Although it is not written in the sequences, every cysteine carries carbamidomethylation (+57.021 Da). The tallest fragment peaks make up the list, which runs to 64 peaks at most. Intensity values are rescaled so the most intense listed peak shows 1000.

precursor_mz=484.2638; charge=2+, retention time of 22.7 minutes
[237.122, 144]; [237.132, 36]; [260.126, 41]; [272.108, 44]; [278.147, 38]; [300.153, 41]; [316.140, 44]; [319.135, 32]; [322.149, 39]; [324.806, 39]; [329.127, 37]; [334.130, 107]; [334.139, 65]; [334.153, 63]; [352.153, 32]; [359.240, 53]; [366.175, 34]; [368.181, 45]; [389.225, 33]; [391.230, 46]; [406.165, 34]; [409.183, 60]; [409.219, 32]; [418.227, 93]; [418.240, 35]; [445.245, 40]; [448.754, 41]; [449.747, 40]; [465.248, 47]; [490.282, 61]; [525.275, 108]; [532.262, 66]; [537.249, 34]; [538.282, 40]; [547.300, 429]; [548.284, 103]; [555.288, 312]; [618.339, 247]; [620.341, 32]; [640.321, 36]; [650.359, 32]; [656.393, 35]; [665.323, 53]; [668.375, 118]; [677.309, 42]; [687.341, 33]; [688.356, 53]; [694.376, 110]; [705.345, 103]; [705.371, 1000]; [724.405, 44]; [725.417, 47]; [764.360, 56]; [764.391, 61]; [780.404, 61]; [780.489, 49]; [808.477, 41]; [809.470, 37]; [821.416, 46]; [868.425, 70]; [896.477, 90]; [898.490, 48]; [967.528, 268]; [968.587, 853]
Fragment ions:
y4 418.227
y5 555.288
y5²⁺ 278.147
y6 668.375
y7²⁺ 391.230
y8 896.477
b3 300.153
b6 665.323
b7 764.391
b8 821.416
y6-H2O 650.359
Candidate: ADILHDVGK, 0.99
Modified residues: none; Elemental formula: C42H70N12O14; Theoretical neutral mass: 966.5134 Da; Precursor error: -0.4 ppm; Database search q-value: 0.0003; Protein match: Xanthine dehydrogenase large subunit (CCNA_02701, A0A0H3CAI4); Order taken from the database: none
Likely co-fragmented peptide: TYSAGMLAR/2 at m/z 485.24, with y3 359.240, y4 490.282, y5 547.300, y6 618.339, y7 705.371, y8 868.425

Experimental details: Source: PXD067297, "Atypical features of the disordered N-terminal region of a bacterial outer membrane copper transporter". Species: Caulobacter vibrioides NA1000. enzyme=trypsin. The peptides were measured on timsTOF Pro.